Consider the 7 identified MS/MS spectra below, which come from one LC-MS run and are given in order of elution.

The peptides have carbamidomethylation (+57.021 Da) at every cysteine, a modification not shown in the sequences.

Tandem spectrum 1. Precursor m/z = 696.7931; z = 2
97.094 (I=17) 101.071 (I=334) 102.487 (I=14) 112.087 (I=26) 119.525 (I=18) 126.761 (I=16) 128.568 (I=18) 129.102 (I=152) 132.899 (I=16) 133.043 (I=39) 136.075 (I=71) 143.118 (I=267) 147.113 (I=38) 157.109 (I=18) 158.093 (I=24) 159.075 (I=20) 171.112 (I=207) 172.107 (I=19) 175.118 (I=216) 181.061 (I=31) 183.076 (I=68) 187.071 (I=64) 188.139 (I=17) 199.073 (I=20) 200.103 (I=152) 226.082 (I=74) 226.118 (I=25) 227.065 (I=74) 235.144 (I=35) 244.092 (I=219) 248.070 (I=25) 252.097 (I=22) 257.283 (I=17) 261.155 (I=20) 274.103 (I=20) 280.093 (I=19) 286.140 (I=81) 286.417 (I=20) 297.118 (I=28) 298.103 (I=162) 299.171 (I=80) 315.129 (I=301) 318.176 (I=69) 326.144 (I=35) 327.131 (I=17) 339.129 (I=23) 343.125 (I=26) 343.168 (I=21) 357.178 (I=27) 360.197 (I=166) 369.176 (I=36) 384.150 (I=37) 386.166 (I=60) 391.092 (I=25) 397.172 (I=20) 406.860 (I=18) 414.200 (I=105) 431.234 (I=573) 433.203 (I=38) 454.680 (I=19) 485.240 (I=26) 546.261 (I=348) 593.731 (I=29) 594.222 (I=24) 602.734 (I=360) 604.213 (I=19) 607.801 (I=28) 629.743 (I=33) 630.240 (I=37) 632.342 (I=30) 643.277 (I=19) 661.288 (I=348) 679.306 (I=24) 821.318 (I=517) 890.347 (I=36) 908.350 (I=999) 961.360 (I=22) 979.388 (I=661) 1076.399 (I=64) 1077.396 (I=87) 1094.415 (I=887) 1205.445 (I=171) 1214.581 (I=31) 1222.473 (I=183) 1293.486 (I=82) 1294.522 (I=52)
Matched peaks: 175.118 y1; 360.197 y3; 431.234 y4; 546.261 y5; 661.288 y6; 821.318 y7; 908.350 y8; 454.680 y8^2; 979.388 y9; 1094.415 y10; 1222.473 y11; 171.112 b2; 299.171 b3; 414.200 b4; 157.109 y1-18; 158.093 y1-17; 343.168 y3-17; 643.277 y6-18; 890.347 y8-18; 1076.399 y10-18; 1077.396 y10-17; 1205.445 y11-17; 602.734 y11-18^2; 397.172 b4-17; 143.118 a2; 159.075 int AS; 172.107 int AQ-28; 187.071 int DA; 200.103 int AQ; 244.092 int QD; 248.070 int SC; 274.103 int DAS; 315.129 int AQD; 386.166 int AQDA; 391.092 int CDD; 101.071 imm. Q; 112.087 imm. R-17; 133.043 imm. C(cam)
Top candidate: VAQDASCDDAGQR
Certainty: 0.99
Elemental formula: C52H85N19O24S
Cleavages seen: 10 of 12
Order taken from the database: V1-A2, G11-Q12

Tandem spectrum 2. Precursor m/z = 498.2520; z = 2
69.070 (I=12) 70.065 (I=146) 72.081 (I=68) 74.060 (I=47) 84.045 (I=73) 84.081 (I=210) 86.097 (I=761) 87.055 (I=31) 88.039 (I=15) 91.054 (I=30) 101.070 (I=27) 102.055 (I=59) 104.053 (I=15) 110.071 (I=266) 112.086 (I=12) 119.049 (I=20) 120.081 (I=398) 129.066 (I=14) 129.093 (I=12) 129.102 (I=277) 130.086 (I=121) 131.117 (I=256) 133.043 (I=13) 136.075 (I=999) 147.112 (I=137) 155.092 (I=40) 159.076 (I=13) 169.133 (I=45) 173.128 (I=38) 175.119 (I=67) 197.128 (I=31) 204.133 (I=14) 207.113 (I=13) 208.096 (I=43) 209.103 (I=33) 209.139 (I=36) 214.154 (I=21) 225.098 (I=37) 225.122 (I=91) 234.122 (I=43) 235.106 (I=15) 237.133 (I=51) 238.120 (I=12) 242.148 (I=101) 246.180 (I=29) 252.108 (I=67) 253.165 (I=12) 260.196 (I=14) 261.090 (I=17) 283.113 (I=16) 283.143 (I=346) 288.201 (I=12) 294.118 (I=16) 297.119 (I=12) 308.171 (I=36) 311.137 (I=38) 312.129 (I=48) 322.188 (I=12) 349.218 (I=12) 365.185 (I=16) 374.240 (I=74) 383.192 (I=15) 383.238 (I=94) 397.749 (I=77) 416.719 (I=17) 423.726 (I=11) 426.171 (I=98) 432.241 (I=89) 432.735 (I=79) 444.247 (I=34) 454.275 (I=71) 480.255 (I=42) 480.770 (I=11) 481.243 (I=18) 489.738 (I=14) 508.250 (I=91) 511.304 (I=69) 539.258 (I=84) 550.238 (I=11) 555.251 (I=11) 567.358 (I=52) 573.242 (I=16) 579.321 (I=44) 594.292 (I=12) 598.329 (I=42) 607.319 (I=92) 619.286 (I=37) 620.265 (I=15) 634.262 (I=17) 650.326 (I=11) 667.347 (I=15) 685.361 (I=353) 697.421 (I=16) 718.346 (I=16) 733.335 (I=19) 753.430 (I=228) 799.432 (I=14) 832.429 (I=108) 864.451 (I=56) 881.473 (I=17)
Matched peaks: 147.112 y1; 260.196 y2; 374.240 y3; 598.329 y5; 685.361 y6; 832.429 y7; 416.719 y7^2; 311.137 b2; 129.102 y1-18; 130.086 y1-17; 667.347 y6-18; 283.143 a2; 489.738 precursor-17^2; 207.113 int FS-28; 225.098 int SH; 235.106 int FS; 252.108 int HN; 294.118 int SSH-18; 312.129 int SSH; 426.171 int SSHN; 84.081 imm. K-17; 86.097 imm. L/I; 87.055 imm. N; 110.071 imm. H; 120.081 imm. F; 136.075 imm. Y
Top candidate: YFSSHNLK
Certainty: 0.99
Elemental formula: C46H66N12O13
Cleavages seen: 6 of 7
Order taken from the database: S4-H5

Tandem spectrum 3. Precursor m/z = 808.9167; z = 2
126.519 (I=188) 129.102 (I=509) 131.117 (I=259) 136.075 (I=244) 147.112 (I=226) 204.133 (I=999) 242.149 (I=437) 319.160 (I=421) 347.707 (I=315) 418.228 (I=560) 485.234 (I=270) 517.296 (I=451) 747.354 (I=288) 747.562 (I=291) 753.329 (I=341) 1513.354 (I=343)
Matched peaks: 147.112 y1; 204.133 y2; 319.160 y3; 418.228 y4; 517.296 y5; 242.149 b2; 129.102 y1-18
Top candidate: LQSNSSQNQIVVDGK
Certainty: 0.90
Elemental formula: C66H113N21O26
Cleavages seen: 6 of 14
Order taken from the database: L1-Q2, S3-I10

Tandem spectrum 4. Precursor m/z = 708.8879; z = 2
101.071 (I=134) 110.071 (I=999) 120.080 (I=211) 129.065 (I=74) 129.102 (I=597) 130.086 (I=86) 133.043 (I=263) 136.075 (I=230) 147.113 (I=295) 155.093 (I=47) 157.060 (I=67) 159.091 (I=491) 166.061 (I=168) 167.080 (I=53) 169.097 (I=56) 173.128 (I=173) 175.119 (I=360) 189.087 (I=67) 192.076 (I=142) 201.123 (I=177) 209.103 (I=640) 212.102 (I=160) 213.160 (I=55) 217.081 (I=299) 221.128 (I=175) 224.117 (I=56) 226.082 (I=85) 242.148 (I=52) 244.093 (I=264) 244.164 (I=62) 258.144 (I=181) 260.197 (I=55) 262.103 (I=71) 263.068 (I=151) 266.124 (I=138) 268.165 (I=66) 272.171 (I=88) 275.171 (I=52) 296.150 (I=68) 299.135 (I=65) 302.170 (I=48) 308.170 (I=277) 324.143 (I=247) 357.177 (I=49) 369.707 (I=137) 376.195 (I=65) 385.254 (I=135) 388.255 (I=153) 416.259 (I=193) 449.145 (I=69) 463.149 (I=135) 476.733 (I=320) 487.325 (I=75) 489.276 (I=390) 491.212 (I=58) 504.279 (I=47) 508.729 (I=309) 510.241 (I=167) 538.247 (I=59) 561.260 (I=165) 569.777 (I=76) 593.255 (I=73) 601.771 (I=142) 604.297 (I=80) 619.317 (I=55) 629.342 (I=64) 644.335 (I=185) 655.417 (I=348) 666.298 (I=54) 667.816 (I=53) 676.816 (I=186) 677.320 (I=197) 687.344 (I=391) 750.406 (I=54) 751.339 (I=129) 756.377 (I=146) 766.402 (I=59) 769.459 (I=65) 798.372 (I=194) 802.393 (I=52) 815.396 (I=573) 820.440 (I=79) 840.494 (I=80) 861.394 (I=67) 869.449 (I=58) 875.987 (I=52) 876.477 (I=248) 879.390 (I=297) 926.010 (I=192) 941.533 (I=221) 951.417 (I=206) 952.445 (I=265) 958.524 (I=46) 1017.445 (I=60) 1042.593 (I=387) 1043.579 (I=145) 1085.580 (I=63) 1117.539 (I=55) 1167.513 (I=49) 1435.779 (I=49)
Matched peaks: 147.113 y1; 275.171 y2; 388.255 y3; 487.325 y4; 655.417 y6; 769.459 y7; 840.494 y8; 941.533 y9; 1042.593 y10; 262.103 b3; 129.102 y1-18; 130.086 y1-17; 258.144 y2-17; 157.060 b2-18; 244.093 b3-18; 357.177 b4-18; 101.071 imm. Q
Top candidate: SSSITTANPAVLQK
Certainty: 0.90
Elemental formula: C60H105N17O22
Cleavages seen: 10 of 13
Order taken from the database: P9-A10

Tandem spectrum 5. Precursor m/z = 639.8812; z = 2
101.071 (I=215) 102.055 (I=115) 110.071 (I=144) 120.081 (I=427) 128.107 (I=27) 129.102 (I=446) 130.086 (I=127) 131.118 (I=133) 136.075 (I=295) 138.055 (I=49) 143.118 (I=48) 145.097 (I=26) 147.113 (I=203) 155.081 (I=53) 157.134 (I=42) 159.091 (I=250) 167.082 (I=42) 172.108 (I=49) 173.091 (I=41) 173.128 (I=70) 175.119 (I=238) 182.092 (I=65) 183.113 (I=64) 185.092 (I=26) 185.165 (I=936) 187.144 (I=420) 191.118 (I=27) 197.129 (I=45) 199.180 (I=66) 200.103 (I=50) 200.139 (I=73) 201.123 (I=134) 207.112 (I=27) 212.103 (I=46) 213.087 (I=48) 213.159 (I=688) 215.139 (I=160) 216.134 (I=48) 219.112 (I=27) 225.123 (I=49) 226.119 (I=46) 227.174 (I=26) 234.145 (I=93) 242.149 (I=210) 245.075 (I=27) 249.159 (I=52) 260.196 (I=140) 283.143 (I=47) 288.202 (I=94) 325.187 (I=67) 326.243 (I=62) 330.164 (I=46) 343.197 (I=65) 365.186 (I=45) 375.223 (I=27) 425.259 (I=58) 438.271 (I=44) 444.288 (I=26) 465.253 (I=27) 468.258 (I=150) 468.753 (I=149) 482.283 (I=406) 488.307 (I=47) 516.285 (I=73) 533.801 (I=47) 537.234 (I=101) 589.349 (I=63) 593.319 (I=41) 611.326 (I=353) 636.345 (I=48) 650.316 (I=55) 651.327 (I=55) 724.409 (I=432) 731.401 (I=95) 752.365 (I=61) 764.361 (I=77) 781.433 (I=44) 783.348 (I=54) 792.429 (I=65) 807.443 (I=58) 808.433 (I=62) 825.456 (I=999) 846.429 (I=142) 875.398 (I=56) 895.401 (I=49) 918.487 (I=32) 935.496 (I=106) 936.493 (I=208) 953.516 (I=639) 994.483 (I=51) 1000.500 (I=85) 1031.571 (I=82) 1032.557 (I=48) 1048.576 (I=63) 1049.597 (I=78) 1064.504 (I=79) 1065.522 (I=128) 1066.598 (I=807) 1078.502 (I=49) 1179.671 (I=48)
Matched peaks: 175.119 y1; 288.202 y2; 425.259 y3; 482.283 y4; 611.326 y5; 724.409 y6; 825.456 y7; 953.516 y8; 1066.598 y9; 533.801 y9^2; 213.159 b2; 326.243 b3; 465.253 y4-17; 593.319 y5-18; 807.443 y7-18; 808.433 y7-17; 935.496 y8-18; 936.493 y8-17; 468.258 y8-18^2; 468.753 y8-17^2; 185.165 a2; 187.144 int TL-28; 197.129 int TL-18; 199.180 int IL-28; 215.139 int TL; 227.174 int IL; 242.149 int LQ; 325.187 int LQT-18; 343.197 int LQT; 101.071 imm. Q; 102.055 imm. E; 110.071 imm. H
Top candidate: VILQTLEGHLR
Certainty: 0.99
Elemental formula: C57H99N17O16
Cleavages seen: 9 of 10
Order taken from the database: V1-I2

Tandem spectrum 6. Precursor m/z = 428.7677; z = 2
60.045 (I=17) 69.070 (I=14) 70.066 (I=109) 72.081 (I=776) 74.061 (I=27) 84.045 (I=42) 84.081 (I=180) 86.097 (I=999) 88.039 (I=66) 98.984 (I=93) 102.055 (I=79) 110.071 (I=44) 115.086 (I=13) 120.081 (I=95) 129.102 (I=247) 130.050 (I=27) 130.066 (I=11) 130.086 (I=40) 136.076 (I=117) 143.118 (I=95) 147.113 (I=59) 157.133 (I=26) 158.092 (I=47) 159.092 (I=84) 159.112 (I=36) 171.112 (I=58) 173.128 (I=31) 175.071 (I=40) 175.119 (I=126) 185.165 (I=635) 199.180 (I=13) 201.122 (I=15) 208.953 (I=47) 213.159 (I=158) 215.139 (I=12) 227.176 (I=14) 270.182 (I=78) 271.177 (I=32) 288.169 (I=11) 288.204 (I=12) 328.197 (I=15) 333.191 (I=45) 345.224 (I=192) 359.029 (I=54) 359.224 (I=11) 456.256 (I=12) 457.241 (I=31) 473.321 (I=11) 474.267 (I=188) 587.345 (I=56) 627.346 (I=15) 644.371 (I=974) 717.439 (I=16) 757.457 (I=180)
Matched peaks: 175.119 y1; 288.204 y2; 345.224 y3; 474.267 y4; 587.345 y5; 644.371 y6; 757.457 y7; 213.159 b2; 270.182 b3; 158.092 y1-17; 271.177 y2-17; 328.197 y3-17; 456.256 y4-18; 457.241 y4-17; 627.346 y6-17; 185.165 a2; 143.118 int LG-28; 171.112 int LG; 72.081 imm. V; 84.045 imm. E-18; 86.097 imm. L/I; 102.055 imm. E
Top candidate: VLGIEGLR
Certainty: 0.99
Elemental formula: C38H69N11O11
Cleavages seen: 7 of 7
Order taken from the database: none

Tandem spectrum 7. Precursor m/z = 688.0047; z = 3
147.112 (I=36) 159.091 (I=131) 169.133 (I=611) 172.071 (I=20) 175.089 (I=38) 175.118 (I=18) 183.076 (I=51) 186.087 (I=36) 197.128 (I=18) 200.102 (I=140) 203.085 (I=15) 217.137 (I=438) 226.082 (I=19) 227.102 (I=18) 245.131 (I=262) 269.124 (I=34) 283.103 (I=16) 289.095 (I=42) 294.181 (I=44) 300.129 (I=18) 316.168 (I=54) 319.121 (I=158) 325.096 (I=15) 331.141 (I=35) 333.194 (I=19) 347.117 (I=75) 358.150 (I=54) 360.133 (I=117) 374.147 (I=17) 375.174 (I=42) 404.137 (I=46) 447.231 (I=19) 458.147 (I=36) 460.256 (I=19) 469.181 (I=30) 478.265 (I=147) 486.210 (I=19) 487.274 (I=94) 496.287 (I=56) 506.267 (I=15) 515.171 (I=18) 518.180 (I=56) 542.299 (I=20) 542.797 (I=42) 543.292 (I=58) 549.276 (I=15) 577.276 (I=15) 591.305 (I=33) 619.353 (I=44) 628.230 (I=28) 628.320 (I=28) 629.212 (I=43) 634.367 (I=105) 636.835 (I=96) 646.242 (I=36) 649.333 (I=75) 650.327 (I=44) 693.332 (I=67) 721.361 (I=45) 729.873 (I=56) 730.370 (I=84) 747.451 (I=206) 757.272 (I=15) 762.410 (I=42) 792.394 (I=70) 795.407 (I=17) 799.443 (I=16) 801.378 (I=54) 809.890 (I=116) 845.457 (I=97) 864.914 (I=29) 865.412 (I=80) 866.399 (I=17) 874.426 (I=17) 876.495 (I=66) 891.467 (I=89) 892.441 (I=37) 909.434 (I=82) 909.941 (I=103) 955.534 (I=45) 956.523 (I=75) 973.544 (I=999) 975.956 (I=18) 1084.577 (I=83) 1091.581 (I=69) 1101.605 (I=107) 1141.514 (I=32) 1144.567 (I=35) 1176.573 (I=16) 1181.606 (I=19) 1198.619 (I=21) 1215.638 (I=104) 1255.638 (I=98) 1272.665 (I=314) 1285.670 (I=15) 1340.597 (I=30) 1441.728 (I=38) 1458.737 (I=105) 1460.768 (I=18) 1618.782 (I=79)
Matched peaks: 147.112 y1; 294.181 y2; 478.265 y4; 634.367 y5; 747.451 y6; 876.495 y7; 973.544 y8; 487.274 y8^2; 1101.605 y9; 1215.638 y10; 1272.665 y11; 636.835 y11^2; 1458.737 y12; 729.873 y12^2; 1618.782 y13; 809.890 y13^2; 909.434 y15^2; 245.131 b2; 316.168 b3; 460.256 y4-18; 955.534 y8-18; 956.523 y8-17; 1084.577 y9-17; 542.299 y9-18^2; 542.797 y9-17^2; 1198.619 y10-17; 1255.638 y11-17; 628.320 y11-17^2; 1441.728 y12-17; 721.361 y12-17^2; 801.378 y13-17^2; 864.914 y14-18^2; 865.412 y14-17^2; 217.137 a2; 172.071 int GN; 175.089 int MA-28; 200.102 int AQ; 203.085 int MA; 227.102 int PE; 289.095 int QC; 300.129 int GNQ; 319.121 int CW-28; 331.141 int MAQ; 347.117 int CW; 358.150 int WGN; 360.133 int AQC; 404.137 int CWG; 486.210 int WGNQ; 496.287 int PELR; 518.180 int CWGN; 159.091 imm. W; 730.370 y12^2 isotope; 909.941 y15^2 isotope
Top candidate: LMAQCWGNQPELRPSFK
Certainty: 0.99
Elemental formula: C91H140N26O25S2
Cleavages seen: 14 of 16
Order taken from the database: L1-M2, P14-S15

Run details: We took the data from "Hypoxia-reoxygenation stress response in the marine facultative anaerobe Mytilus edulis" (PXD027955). The sample was obtained from Mytilus edulis. Experimental condition: material: digestive gland mitochondria; extract: phosphoprotein enrichment; treatment: hypoxia-reoxygenation (10 min anoxia, 15 min reoxygenation). Proteins were cut into peptides with trypsin. Instrument of acquisition: Q Exactive.